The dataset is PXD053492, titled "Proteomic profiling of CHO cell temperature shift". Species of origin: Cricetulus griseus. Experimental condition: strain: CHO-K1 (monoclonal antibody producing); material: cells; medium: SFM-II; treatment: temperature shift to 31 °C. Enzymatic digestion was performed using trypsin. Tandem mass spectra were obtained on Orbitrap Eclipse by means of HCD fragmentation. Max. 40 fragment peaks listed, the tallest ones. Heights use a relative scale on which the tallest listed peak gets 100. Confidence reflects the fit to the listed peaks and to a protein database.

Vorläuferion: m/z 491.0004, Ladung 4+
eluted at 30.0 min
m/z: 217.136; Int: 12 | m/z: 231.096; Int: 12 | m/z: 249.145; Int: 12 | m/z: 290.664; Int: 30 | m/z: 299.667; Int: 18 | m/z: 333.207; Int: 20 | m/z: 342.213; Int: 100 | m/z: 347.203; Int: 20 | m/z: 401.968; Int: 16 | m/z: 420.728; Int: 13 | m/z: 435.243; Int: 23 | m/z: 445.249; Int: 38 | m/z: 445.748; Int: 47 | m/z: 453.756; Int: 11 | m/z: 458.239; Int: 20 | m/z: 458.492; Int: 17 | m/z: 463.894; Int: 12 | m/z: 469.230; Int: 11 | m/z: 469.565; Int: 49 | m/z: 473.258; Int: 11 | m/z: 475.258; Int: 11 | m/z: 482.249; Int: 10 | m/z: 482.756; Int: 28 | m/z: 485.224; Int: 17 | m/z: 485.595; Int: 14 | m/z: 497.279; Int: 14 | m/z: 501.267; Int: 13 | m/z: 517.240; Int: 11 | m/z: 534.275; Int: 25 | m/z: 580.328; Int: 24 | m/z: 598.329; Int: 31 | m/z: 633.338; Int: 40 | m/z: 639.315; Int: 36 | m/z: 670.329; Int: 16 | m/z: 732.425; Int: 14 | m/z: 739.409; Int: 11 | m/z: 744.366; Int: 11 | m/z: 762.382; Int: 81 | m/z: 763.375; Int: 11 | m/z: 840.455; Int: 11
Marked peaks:
* 231.096 = y2-H2O+
* 598.329 = b5+
* 840.455 = b7+
Top candidate: NLIEQLEQDKGMVITET - low